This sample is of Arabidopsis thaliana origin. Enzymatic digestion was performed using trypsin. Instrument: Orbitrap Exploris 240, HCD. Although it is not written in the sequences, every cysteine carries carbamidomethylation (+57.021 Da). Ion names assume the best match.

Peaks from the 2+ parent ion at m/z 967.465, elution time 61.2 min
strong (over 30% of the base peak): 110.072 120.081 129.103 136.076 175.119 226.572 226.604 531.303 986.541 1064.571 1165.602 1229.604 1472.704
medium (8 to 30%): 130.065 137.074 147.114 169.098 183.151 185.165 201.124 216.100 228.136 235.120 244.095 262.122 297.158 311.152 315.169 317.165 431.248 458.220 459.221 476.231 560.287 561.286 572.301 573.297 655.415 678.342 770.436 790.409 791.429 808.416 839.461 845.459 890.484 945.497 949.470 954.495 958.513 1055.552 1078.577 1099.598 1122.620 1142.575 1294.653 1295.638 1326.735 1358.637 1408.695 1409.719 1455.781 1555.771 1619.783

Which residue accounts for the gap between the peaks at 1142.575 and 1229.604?
The gap is 87.029, which matches serine (S), residue mass 87.032.

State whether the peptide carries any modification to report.
Yes. The peptide carries the following: oxidation on M12.

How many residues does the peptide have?
16 amino acid residues.

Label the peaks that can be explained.
175.119 (y1), 531.303 (y4), 678.342 (y5), 791.429 (y6), 954.495 (y7), 1055.552 (y8), 1142.575 (y9), 1229.604 (y10), 1358.637 (y11), 1472.704 (y12), 1619.783 (y13), 315.169 (b3), 1078.577 (y9-CH4SO), 1165.602 (y10-CH4SO), 1294.653 (y11-CH4SO), 1408.695 (y12-CH4SO), 1555.771 (y13-CH4SO), 169.098 (b2-H2O), 297.158 (b3-H2O), 120.081 (imm F), 136.076 (imm Y)

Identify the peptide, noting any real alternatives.
VSQFNESSTYLM[Oxidation]GWLR (prob. 0.98)

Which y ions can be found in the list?
y1, y4, y5, y6, y7, y8, y9, y10, y11, y12 and y13.

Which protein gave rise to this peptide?
Photosystem I P700 chlorophyll a apoprotein A2 (psaB, P56767), residues 606 to 621 (shared; other genes: 2).